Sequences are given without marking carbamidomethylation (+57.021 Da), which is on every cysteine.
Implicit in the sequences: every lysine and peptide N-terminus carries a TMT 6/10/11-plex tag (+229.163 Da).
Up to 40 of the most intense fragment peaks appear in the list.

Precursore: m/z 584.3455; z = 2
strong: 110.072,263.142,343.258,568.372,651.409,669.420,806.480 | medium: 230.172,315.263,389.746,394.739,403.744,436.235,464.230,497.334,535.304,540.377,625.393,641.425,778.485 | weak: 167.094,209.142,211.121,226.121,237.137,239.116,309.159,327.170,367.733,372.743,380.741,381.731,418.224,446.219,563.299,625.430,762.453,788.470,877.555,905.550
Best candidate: IPGATHVPF (confidence 99%)
Modified residues: only the fixed ones | Formula: C53[13C]4H87N12[15N]O13 | Calculated monoisotopic mass: 1166.6651 Da | Precursor error: +9.7 ppm | Explained intensity: 88% | Cleavages seen: 6 of 8 | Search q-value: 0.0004 | Protein match: Carbon monoxide dehydrogenase (Dhaf_0882, B8FX59) | Protein positions: 357-365 | Species: Desulfitobacterium hafniense | Measured neutral mass: 1166.676 Da | Termini: one end was not made by the enzyme | Order not shown by the fragments: P2-G3, P8-F9
Marked peaks: imm H = 110.072; internal HV-28 = 209.142; internal TH-28 = 211.121; internal PGA = 226.121; whole tag = 230.172; internal HV = 237.137; internal TH = 239.116; y2 = 263.142; a1 = 315.263; internal PGAT = 327.170; b1 = 343.258; b6-18^2 = 394.739; b6^2 = 403.744; internal PGATH = 464.230; b3 = 497.334; a4 = 540.377; internal PGATHV = 563.299; b4 = 568.372; a5 = 641.425; b5-18 = 651.409; b5 = 669.420; a6 = 778.485; b6-18 = 788.470; b6 = 806.480; a7 = 877.555; b7 = 905.550

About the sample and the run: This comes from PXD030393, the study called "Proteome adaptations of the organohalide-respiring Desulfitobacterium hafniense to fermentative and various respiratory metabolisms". The analysed material came from Desulfitobacterium hafniense DCB-2. Conditions of this sample: strain: DCB-2; material: cells; extract: OFF-Gel peptide fraction; fraction: 09. The digesting enzyme was trypsin. Mass spectrometer Orbitrap Fusion Lumos, fragmentation HCD.